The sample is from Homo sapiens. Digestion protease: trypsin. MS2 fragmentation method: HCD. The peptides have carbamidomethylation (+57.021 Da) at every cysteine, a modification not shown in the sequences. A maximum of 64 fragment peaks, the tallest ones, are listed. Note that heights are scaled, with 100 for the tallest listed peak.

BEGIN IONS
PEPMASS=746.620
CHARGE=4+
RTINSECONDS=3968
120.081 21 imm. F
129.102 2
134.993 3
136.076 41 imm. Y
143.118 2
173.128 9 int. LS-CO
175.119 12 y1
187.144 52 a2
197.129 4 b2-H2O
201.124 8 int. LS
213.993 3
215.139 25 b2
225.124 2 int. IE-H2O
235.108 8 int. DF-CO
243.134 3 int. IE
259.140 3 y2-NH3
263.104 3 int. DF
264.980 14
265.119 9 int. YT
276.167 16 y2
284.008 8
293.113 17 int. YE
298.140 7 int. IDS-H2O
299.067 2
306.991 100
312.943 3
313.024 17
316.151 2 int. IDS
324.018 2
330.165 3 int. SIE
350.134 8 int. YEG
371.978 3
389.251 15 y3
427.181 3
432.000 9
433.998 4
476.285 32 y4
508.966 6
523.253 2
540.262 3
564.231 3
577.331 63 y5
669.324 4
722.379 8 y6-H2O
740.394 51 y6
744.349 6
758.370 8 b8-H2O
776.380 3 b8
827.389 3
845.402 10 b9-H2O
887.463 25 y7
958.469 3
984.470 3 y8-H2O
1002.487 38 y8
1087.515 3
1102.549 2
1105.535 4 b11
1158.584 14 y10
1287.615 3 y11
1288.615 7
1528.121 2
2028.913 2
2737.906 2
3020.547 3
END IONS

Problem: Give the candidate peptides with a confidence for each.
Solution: TLSSSTQASIEIDSLYEGVDFYTSITR - fairly high, 90%

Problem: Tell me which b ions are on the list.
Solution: b2, b8 and b11.

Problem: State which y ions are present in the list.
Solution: y1, y2, y3, y4, y5, y6, y7, y8, y10 and y11.

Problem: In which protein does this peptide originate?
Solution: Heat shock-related 70 kDa protein 2 (HSPA2, P54652), residues 276 to 302.

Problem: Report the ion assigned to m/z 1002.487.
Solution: m/z 1002.487 = y8; the last 8 residues (DFYTSITR), charge 1+.